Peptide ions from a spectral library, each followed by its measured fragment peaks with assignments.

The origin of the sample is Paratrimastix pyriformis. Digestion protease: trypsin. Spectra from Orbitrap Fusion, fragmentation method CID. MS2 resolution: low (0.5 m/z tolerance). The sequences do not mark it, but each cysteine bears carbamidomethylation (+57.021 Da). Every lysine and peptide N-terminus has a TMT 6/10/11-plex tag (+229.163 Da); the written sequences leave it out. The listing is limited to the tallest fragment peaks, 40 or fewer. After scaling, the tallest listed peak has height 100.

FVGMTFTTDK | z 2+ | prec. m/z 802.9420
(230.20 : 16),
(349.38 : 12) a1,
(376.36 : 67) y1,
(377.30 : 36),
(442.40 : 10),
(476.34 : 22) b2,
(533.32 : 15) b3,
(541.37 : 14),
(592.34 : 10) y3,
(636.36 : 37) a4,
(637.36 : 17),
(664.39 : 22) b4,
(669.39 : 11),
(693.37 : 18) y4,
(737.45 : 17) a5,
(738.61 : 11),
(765.43 : 17) b5,
(768.49 : 14),
(769.54 : 13),
(780.96 : 30),
(794.06 : 38) prec-18^2+,
(836.48 : 12),
(837.52 : 10),
(840.41 : 17) y5,
(868.58 : 11),
(912.54 : 12) b6,
(941.57 : 30) y6,
(968.67 : 10),
(969.81 : 14),
(1013.52 : 11) b7,
(1064.75 : 10),
(1072.57 : 11) y7,
(1129.75 : 59) y8,
(1228.79 : 32) y9,
(1229.83 : 100) b9,
(1375.82 : 14),
(1446.93 : 14),
(1447.99 : 14),
(1449.89 : 23),
(1450.96 : 49)
Confidence: 99%

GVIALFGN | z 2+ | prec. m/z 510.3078
(173.05 : 15) y2-17,
(190.12 : 45) y2,
(205.27 : 2),
(263.20 : 1),
(319.21 : 3) y3-18,
(320.18 : 7) y3-17,
(336.65 : 2),
(337.27 : 69) y3,
(338.29 : 2),
(342.26 : 4),
(386.29 : 5) b2,
(415.82 : 39),
(416.63 : 3),
(432.27 : 2),
(437.74 : 1),
(443.12 : 2),
(444.28 : 48),
(444.96 : 2),
(450.19 : 13) y4,
(473.40 : 2),
(474.39 : 2),
(478.71 : 2),
(487.41 : 1),
(488.24 : 1),
(489.52 : 1),
(492.36 : 7),
(495.72 : 1),
(499.37 : 12) b3,
(501.37 : 26) prec-18^2+,
(521.30 : 7) y5,
(542.25 : 1),
(570.36 : 20) b4,
(634.28 : 4) y6,
(682.85 : 8),
(683.48 : 100) b5,
(684.70 : 6),
(685.99 : 1),
(830.55 : 98) b6,
(831.78 : 7),
(887.70 : 61) b7
Confidence: 99%

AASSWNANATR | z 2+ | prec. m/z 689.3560
(230.30 : 11),
(273.32 : 8) a1,
(301.26 : 13) b1,
(372.25 : 10) b2,
(390.21 : 19),
(459.35 : 8) b3,
(461.25 : 8) y4,
(551.72 : 11),
(562.30 : 6),
(596.20 : 7),
(649.54 : 9),
(651.37 : 7),
(657.42 : 12),
(658.16 : 7),
(658.80 : 100),
(659.76 : 9),
(667.21 : 14),
(668.11 : 12),
(672.71 : 52),
(674.31 : 7),
(675.12 : 11),
(680.44 : 60) prec-18^2+,
(732.31 : 9) b5,
(776.23 : 14),
(846.35 : 10) b6,
(917.35 : 12) b7,
(919.37 : 10) y8,
(988.58 : 28),
(1006.52 : 21) y9,
(1031.57 : 9) b8,
(1077.54 : 18) y10,
(1102.57 : 9) b9,
(1117.54 : 13),
(1148.54 : 10),
(1205.77 : 27),
(1219.65 : 8),
(1220.61 : 11),
(1221.70 : 15),
(1222.74 : 27),
(1223.68 : 10)
Confidence: 99%